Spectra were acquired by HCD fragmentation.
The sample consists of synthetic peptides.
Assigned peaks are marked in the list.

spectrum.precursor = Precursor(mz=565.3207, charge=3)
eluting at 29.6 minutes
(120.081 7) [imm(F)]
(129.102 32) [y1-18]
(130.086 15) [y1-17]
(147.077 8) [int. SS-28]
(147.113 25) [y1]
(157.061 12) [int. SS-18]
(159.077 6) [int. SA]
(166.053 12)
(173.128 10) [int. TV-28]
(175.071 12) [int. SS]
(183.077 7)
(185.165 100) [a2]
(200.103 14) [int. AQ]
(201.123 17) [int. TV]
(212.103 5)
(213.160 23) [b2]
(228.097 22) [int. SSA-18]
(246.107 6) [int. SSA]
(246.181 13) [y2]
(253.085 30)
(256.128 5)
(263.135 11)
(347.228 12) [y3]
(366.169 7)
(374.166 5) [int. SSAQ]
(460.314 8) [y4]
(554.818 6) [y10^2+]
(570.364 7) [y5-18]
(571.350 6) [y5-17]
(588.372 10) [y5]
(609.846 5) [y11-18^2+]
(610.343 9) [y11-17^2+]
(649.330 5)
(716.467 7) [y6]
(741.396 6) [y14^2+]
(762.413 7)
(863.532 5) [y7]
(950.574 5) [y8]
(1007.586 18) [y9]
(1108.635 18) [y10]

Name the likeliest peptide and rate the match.
#1 IVSSAQTGSFKQLTVK [very strong, 99%]